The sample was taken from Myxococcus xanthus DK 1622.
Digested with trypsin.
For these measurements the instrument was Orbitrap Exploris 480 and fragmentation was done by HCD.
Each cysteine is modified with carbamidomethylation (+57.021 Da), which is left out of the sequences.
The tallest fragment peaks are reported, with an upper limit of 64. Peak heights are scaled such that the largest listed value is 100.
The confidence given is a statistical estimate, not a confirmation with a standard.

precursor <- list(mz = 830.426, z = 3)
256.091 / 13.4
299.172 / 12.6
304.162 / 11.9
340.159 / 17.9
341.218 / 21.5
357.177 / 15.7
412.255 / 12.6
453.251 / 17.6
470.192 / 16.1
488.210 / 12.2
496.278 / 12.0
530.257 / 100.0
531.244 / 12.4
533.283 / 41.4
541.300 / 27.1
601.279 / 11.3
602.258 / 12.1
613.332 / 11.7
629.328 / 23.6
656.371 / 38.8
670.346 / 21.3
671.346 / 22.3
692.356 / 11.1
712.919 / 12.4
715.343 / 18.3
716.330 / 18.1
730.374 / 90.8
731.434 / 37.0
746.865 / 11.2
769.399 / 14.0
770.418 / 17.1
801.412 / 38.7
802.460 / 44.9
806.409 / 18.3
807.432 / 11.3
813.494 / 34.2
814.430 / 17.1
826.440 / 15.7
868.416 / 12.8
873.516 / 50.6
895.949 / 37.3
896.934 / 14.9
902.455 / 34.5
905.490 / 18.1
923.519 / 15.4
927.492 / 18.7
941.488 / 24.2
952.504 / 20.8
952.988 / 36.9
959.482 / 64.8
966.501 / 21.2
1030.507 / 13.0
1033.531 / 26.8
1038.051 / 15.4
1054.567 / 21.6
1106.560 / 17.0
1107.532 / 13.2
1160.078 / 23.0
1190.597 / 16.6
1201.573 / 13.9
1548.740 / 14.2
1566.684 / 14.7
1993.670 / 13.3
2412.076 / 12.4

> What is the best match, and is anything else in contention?
AIGVAEPVSVMVETFGTATVPEER - 0.99

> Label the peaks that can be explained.
- y2, 304.162
- b4, 341.218
- y6-17(2+), 357.177
- b5, 412.255
- y4, 530.257
- b6, 541.300
- y5, 629.328
- y6, 730.374
- y7, 801.412
- y16-17(2+), 868.416
- y8, 902.455
- b10, 923.519
- y9, 959.482
- y19-18(2+), 1030.507
- b11, 1054.567
- y10, 1106.560
- y14-18, 1548.740

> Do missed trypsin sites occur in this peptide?
Zero.

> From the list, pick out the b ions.
b4, b5, b6, b10 and b11.

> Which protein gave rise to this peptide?
S-adenosylmethionine synthase (metK, Q1CY83), residues 300 to 323.